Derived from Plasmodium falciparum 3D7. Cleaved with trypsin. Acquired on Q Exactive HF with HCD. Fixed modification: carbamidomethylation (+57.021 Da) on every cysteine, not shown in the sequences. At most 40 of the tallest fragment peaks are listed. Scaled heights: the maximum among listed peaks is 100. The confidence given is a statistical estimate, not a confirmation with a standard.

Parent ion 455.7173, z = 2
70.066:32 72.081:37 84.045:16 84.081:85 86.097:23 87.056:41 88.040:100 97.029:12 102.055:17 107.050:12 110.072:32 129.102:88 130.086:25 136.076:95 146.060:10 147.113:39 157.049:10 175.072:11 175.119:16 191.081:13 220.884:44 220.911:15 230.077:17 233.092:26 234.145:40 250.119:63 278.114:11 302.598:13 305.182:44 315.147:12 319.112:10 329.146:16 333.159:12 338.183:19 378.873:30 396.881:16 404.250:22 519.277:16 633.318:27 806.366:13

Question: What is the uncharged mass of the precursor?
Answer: 909.420 Da; that is (m/z − 1.00728) times 2.

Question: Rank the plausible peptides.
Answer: NYNDVASK, probability 0.99

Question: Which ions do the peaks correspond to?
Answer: V immonium 72.081 | K-17 immonium 84.081 | a1 87.056 | D immonium 88.040 | y1-18 129.102 | y1-17 130.086 | Y immonium 136.076 | y1 147.113 | y2 234.145 | a2 250.119 | b2 278.114 | y3 305.182 | int. NDV 329.146 | y4 404.250 | y5 519.277 | y6 633.318

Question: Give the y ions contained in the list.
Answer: y1, y2, y3, y4, y5 and y6.

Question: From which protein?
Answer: Thioredoxin-like mero protein (PF3D7_1104400, Q8IIV8), residues 74 to 81.

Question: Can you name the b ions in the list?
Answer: b2.